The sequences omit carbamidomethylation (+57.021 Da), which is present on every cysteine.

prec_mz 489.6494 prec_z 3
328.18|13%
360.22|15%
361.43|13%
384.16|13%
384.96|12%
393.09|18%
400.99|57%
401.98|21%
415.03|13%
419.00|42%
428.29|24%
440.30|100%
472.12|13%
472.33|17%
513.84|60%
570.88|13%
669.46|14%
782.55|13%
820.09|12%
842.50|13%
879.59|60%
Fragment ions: 440.30 [y8++] | 879.59 [y8] | 513.84 [y9++] | 428.29 [y4] | 669.46 [y6] | 782.55 [y7]
Assignment: DVILFPLLKPLAK 90%
Mods: none
Precursor mass error: -0.6 ppm
Share of listed intensity explained: 49%
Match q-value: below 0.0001
Species: Myxococcus xanthus
Measured neutral mass: 1465.926 Da

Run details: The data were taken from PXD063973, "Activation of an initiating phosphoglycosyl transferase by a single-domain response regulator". Species sampled: Myxococcus xanthus DK 1622. The sample: strain: DK1622 background; material: cells. Enzymatic digestion was performed using trypsin. Peptides were fragmented with HCD and the spectra were recorded on Orbitrap Exploris 480.